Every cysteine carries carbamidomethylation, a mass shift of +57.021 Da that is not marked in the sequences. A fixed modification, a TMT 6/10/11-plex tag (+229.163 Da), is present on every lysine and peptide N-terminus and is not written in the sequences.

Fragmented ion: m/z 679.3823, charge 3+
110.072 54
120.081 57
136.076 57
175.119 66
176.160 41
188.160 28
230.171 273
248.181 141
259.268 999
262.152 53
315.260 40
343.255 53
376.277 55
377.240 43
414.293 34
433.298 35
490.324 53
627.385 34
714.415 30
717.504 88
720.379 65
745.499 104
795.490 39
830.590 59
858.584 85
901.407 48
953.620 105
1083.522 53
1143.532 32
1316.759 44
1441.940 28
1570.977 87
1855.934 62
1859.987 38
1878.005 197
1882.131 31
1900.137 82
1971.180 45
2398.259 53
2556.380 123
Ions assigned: 376.277 y(1), 433.298 y(2), 953.620 y(4), 1316.759 y(7), 377.240 b(1), 720.379 b(4), 1083.522 b(7), 120.081 Imm-F, 136.076 Imm-Y, 230.171 tag ion
Call: FVEDFTDYKGK
Certainty: 0.85
Monoisotopic mass: 2035.1235 Da | Error: +0.8 ppm | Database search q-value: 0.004 | Protein match: Small ribosomal subunit protein bS1 homolog (ypfD, P38494) | Position in protein: 136-146 | Species: Bacillus subtilis

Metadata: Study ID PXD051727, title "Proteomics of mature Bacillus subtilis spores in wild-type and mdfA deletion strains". Sample from Bacillus subtilis PY79. Experimental condition: strain: PY79; material: mature spores; extract: high pH reversed-phase peptide fraction; fraction: 5. Digestion: trypsin. The instrument in this experiment was Orbitrap Fusion.